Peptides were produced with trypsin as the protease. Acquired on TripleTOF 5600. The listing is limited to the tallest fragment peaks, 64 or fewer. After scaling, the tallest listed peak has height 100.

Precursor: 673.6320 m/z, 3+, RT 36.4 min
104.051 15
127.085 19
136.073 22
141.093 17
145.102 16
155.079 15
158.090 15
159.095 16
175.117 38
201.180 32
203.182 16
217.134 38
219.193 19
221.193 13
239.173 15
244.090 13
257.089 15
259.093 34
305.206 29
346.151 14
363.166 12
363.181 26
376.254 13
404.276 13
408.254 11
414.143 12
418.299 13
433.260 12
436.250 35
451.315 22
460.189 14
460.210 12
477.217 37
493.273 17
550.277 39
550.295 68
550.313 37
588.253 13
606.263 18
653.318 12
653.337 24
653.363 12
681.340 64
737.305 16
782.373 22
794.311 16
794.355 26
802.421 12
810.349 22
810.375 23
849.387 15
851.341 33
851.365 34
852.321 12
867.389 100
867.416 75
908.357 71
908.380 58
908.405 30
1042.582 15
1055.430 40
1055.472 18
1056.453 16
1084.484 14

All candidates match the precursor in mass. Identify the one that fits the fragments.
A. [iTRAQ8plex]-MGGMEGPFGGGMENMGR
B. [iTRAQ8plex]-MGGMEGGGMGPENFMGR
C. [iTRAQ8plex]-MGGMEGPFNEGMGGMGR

A, which is [iTRAQ8plex]-MGGMEGPFGGGMENMGR. For the b and y ions, the match counts are 14 for A, 8 for B and 11 for C.

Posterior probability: 99%
Interpreted peaks: 175.117 is y1 | 363.181 is y3 | 477.217 is y4 | 606.263 is y5 | 737.305 is y6 | 851.341 is y8 | 908.380 is y9 | 1055.430 is y10 | 436.250 is b1 | 493.273 is b2 | 550.295 is b3 | 681.340 is b4 | 810.375 is b5 | 867.389 is b6 | 158.090 is y1-NH3 | 346.151 is y3-NH3 | 460.189 is y4-NH3 | 588.253 is y5-H2O | 849.387 is b6-H2O | 408.254 is a1 | 653.337 is a4 | 244.090 is internal-EN | 104.051 is Imm-M